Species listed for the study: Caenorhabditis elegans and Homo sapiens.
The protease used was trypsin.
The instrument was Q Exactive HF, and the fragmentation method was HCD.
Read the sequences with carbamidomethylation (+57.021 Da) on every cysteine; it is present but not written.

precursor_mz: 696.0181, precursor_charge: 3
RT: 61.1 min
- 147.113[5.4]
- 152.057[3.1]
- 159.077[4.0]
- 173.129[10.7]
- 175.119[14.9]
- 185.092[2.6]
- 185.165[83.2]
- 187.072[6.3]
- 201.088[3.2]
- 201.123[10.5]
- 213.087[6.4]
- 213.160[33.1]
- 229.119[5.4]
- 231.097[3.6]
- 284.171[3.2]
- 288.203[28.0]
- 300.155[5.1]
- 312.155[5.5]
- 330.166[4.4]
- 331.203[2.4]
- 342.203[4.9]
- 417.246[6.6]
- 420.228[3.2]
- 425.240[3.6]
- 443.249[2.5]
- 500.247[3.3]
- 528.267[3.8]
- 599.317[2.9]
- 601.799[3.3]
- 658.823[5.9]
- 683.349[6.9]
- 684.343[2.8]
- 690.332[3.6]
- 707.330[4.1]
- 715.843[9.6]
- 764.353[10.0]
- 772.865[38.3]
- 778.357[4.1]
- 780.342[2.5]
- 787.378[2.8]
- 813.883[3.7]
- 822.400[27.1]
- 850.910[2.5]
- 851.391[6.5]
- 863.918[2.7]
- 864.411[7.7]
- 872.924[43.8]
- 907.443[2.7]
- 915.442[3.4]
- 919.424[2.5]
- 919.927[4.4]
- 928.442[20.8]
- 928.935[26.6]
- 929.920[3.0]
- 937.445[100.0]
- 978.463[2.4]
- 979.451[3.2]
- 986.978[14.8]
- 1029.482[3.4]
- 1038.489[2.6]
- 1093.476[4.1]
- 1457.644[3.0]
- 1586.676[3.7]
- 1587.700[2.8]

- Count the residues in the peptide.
  The peptide has 17 residues.

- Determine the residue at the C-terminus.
  Residue: arginine (R).

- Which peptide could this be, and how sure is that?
  LVETVNNNFSERHEEIR
Probability: 0.99
Other possibilities: nothing close

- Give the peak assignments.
    175.119 y1
  288.203 y2
  417.246 y3
  683.349 y5
  420.228 y6²⁺
  528.267 y8²⁺
  601.799 y9²⁺
  658.823 y10²⁺
  715.843 y11²⁺
  772.865 y12²⁺
  822.400 y13²⁺
  872.924 y14²⁺
  937.445 y15²⁺
  986.978 y16²⁺
  213.160 b2
  342.203 b3
  443.249 b4
  1038.489 y8-NH3
  707.330 y11-NH3²⁺
  764.353 y12-NH3²⁺
  813.883 y13-NH3²⁺
  863.918 y14-H2O²⁺
  864.411 y14-NH3²⁺
  928.442 y15-H2O²⁺
  928.935 y15-NH3²⁺
  978.463 y16-NH3²⁺
  425.240 b4-H2O
  185.165 a2
  173.129 internal-TV-CO
  201.123 internal-TV
  213.087 internal-ET-H2O
  229.119 internal-VE
  231.097 internal-ET
  312.155 internal-VET-H2O
  330.166 internal-VET

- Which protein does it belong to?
  Large ribosomal subunit protein eL8 (rpl-7A, Q966C6, Caenorhabditis elegans), residues 219 to 235.

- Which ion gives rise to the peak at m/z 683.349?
  Ion y5 is the peak at m/z 683.349: the last 5 residues (HEEIR), charge 1+.

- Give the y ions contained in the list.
  y1, y2, y3, y5, y6, y8, y9, y10, y11, y12, y13, y14, y15 and y16.

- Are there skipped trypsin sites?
  Missed after R12; count 1.